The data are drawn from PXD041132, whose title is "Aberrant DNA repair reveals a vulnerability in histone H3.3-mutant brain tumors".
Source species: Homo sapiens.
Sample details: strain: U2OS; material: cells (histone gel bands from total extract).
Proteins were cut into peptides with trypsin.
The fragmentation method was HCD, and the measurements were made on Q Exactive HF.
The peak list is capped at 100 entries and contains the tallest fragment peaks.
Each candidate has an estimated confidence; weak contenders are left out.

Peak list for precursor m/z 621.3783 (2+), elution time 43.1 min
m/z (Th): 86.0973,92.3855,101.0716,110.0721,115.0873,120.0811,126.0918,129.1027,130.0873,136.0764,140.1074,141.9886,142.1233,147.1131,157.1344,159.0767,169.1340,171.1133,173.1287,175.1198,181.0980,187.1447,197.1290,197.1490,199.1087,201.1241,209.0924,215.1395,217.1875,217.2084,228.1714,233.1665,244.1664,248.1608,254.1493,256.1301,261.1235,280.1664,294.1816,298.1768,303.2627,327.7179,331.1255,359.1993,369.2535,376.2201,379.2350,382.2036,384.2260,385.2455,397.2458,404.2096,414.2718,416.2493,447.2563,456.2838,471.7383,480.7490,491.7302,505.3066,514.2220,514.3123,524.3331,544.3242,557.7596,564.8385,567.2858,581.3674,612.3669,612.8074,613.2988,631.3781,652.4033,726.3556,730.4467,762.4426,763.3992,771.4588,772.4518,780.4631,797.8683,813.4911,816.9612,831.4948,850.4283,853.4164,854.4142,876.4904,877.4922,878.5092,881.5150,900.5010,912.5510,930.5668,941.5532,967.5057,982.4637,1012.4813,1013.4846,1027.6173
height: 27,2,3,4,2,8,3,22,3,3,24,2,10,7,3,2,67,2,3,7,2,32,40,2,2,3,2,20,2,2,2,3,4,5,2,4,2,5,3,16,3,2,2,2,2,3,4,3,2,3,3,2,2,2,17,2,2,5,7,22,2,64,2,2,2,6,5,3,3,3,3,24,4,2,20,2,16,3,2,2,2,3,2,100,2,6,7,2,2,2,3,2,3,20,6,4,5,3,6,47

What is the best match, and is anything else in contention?
1. ITPVTVK(+56.03)AQTK: strong

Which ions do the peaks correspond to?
[(86.0973, "imm L/I"), (101.0716, "imm Q"), (129.1027, "y1-H2O"), (130.0873, "y1-NH3"), (147.1131, "y1"), (171.1133, "int. TP-CO"), (173.1287, "int. VT-CO"), (181.0980, "int. TP-H2O"), (187.1447, "a2"), (197.1290, "b2-H2O"), (199.1087, "int. TP"), (201.1241, "int. VT"), (215.1395, "b2"), (248.1608, "y2"), (280.1664, "int. TPV-H2O"), (294.1816, "b3-H2O"), (298.1768, "int. TPV"), (376.2201, "y3"), (384.2260, "int. K(+56.03)AQ"), (385.2455, "int. TVK(+56.03)"), (397.2458, "int. PVTV"), (416.2493, "y7++"), (447.2563, "y4"), (456.2838, "int. TVK(+56.03)A"), (505.3066, "y9-H2O++"), (514.3123, "y9++"), (564.8385, "y10++"), (581.3674, "int. PVTVK(+56.03)"), (612.3669, "parent-H2O++"), (631.3781, "y5"), (652.4033, "int. PVTVK(+56.03)A"), (730.4467, "y6"), (813.4911, "y7-H2O"), (831.4948, "y7"), (912.5510, "y8-H2O"), (930.5668, "y8"), (1027.6173, "y9")]

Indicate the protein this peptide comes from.
Nucleolar and coiled-body phosphoprotein 1 (NOLC1, Q14978), residues 187 to 197.

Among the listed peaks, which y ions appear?
y1, y2, y3, y4, y5, y6, y7, y8, y9 and y10.

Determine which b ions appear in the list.
b2.

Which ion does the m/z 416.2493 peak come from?
Assignment for m/z 416.2493: y7++, i.e. the last 7 residues (TVKAQTK), charge 2+.